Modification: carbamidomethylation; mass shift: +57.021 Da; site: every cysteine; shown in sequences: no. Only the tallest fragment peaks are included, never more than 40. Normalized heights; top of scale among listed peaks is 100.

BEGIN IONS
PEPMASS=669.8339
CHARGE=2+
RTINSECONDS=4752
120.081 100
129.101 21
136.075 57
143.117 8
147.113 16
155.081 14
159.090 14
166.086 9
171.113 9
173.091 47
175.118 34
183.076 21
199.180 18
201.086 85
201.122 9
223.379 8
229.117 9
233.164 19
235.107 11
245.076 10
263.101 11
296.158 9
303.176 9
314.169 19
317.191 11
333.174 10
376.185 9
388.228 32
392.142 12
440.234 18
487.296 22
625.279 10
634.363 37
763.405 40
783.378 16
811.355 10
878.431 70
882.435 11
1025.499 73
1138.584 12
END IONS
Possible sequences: {"EALFN(+0.98)EFVAAAR": "99%"}
Mods: deamidation on N5; Molecular formula: C61H91N15O19; Error: -6.2 ppm; Bond coverage: 9 of 11; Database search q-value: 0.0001; Organism: Mus musculus; Residues the ladder does not order: E1-A2
Peak annotations:
y1: 175.118
y3: 317.191
y4: 388.228
y5: 487.296
y6: 634.363
y7: 763.405
y8: 878.431
y9: 1025.499
y10: 1138.584
b2: 201.086
b3: 314.169
b2-H2O: 183.076
b3-H2O: 296.158
a2: 173.091
int. VA-CO: 143.117
int. VA: 171.113
int. FN(+0.98)-CO: 235.107
int. N(+0.98)E: 245.076
int. FN(+0.98): 263.101
int. LFN(+0.98): 376.185
int. FN(+0.98)E: 392.142
Imm-F: 120.081

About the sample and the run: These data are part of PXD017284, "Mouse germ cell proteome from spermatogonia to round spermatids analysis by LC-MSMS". Sample source (organism): Mus musculus. The digestion used trypsin. How were the spectra acquired? On Q Exactive HF, using HCD.